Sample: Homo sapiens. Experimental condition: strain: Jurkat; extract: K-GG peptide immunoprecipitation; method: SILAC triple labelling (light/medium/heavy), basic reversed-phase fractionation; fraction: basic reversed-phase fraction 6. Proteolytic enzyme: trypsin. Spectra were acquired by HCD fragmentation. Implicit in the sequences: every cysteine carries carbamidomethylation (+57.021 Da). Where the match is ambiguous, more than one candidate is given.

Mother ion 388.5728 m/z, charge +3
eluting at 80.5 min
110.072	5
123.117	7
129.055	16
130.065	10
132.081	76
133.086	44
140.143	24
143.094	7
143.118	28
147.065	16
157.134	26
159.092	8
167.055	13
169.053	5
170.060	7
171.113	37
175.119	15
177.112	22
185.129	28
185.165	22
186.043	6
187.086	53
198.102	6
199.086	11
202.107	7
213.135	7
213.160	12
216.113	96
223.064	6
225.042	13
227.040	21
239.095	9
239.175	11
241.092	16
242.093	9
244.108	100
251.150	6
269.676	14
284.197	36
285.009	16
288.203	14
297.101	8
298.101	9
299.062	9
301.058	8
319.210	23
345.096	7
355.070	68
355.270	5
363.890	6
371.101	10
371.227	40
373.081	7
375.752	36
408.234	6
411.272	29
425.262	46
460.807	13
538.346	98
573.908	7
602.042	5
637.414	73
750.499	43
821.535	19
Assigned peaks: 175.119 [y1 +R] | 288.203 [y2 +L] | 425.262 [y3 +H] | 213.135 [y3++] | 538.346 [y4 +L] | 269.676 [y4++] | 637.414 [y5 +V] | 319.210 [y5++] | 750.499 [y6 +L] | 375.752 [y6++] | 821.535 [y7 +A] | 411.272 [y7++] | 460.807 [y8++ +V] | 244.108 [b2 +GW] | 408.234 [y3-NH3] | 216.113 [a2] | 143.118 [int. VA-CO] | 157.134 [int. AL-CO] | 171.113 [int. VA] | 185.129 [int. AL] | 185.165 [int. LV-CO] | 213.160 [int. LV] | 251.150 [int. LH] | 284.197 [int. VAL] | 110.072 [imm. H] | 159.092 [imm. W]
Assignment: GWVALVLHLR
Match confidence: 99%
Alternatives: none in contention
Molecular formula: C56H90N16O11 | Monoisotopic mass: 1162.6975 Da | Error: -0.8 ppm | Cleavages seen: 8 of 9 | Protein: DNA-binding protein REPIN1 (REPIN1, Q9BWE0) | Location: 127-136 | Taxon: Homo sapiens | Neutral mass: 1162.697 Da